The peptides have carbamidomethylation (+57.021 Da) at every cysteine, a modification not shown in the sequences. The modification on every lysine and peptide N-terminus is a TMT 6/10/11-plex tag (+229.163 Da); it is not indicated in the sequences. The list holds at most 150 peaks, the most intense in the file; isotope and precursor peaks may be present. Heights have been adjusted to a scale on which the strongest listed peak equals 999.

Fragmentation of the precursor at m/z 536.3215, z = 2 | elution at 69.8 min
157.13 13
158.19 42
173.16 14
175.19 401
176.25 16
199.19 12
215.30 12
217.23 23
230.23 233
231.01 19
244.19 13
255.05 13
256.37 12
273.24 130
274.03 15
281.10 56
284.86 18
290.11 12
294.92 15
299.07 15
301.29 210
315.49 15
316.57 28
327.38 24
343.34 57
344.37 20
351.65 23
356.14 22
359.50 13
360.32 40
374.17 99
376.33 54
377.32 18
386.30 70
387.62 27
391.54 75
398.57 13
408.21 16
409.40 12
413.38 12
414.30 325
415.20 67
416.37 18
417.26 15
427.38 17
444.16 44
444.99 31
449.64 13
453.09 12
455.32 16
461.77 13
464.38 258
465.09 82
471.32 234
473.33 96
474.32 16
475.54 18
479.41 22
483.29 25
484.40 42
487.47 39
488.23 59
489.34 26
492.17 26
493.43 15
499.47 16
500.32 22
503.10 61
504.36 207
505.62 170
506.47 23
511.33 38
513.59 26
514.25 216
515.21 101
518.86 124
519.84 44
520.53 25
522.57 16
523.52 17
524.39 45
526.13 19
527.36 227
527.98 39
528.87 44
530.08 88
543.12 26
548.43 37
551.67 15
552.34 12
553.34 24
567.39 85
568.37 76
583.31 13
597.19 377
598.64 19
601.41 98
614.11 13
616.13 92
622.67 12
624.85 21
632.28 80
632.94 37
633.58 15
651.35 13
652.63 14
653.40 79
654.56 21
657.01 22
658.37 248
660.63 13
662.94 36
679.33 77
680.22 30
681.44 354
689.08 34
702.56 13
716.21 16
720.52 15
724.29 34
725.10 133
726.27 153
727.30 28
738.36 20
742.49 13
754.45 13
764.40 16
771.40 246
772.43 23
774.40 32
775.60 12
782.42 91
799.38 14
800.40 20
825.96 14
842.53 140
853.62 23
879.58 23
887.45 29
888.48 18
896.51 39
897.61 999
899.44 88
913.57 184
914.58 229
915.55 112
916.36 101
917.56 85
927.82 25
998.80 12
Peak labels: y1 +R (175.19) | y4 +ITD (504.36) | y5 +P (601.41) | y6 +G (658.37) | y7 +L (771.40) | b2 +AL (414.30) | b3 +G (471.32) | b5 +PI (681.44) | b6 +T (782.42) | b7 +D (897.61) | y1-NH3 (158.19) | y3-NH3 (374.17) | b7-H2O (879.58) | a1 (273.24) | b1 or y5^2+ (301.29) | precursor-H2O^2+ (527.36) | b2 isotope (415.20) | y7 isotope (772.43)
Peptide matches: {"ALGPITDR": "secure"}
Modifications: only the fixed ones
Chemical formula: C44[13C]4H83N12[15N]O14
Theoretical neutral mass: 1070.6287 Da
Precursor error: -0.2 ppm
Bonds covered: 7 of 7

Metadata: The sample derives from Paratrimastix pyriformis. Recorded for this sample: material: cells; tmt channels: differential centrifugation subcellular fractions (LOPIT). The digest was prepared with trypsin. Spectra were recorded on Orbitrap Fusion using CID fragmentation. Fragment masses are of low resolution, good to about 0.5 m/z.